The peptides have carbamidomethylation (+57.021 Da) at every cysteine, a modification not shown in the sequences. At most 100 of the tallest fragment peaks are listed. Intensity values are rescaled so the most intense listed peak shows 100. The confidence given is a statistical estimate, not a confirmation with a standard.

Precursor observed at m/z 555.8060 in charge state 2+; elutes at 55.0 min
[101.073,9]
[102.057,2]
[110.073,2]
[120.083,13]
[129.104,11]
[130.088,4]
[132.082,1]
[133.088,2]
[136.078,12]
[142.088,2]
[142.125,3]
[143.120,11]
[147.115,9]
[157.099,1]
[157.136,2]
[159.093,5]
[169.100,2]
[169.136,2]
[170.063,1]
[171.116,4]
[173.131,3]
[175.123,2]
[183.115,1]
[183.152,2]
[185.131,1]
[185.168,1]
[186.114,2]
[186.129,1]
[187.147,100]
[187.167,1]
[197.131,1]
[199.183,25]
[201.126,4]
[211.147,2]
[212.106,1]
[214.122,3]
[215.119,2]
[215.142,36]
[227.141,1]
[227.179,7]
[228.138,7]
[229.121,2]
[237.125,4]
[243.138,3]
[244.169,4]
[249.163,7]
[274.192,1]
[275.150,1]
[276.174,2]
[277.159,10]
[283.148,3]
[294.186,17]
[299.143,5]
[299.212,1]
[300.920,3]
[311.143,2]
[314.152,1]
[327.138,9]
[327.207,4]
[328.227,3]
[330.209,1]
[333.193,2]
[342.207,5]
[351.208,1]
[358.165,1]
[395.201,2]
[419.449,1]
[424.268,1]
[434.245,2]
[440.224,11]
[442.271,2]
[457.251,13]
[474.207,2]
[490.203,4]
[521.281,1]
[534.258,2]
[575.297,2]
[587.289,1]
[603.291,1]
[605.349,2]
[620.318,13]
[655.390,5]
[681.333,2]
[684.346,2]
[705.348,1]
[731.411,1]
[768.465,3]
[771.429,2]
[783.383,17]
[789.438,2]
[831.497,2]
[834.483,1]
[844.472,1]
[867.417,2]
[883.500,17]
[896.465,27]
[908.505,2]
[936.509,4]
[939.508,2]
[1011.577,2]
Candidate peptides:
  TLLYYYFK (near certain)
Modified residues: none; Molecular formula: C58H79N9O13; Calculated mass: 1109.5797 Da; Explained intensity: 65%; Backbone bonds with an ion: 6 of 7; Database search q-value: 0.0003; Residues whose order the peaks leave open: T1-L2
Labelled peaks: 120.08 imm F; 129.10 y1-H2O; 130.09 y1-NH3; 136.08 imm Y; 147.12 y1; 187.15 a2; 197.13 b2-H2O; 199.18 internal-LL-CO; 215.14 b2; 227.18 internal-LL; 276.17 y2-H2O; 277.16 y2-NH3; 283.15 internal-YF-CO; 294.19 y2; 299.14 internal-YY-CO; 311.14 internal-YF; 327.14 internal-YY; 328.23 b3; 440.22 y3-NH3; 457.25 y3; 474.21 internal-YYF; 490.20 internal-YYY; 603.29 y4-NH3; 620.32 y4; 783.38 y5; 896.47 y6
Further peaks fit a co-eluting peptide: GIGVVFQDFK/2 at m/z 555.31, with 171.12 b2; 228.14 b3; 327.21 b4; 684.35 y5; 939.51 y8

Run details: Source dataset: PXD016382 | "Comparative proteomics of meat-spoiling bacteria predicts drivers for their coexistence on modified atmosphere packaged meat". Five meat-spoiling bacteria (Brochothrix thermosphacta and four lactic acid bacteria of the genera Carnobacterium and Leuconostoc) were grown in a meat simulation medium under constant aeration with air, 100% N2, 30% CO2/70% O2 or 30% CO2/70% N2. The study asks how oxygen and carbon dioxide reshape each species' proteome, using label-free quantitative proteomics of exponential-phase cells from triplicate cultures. Recorded for this sample: material: bacterial cells; medium: meat simulation medium; time: exponential growth phase. Digestion of the proteins employed trypsin. Acquired on Q Exactive HF-X with HCD.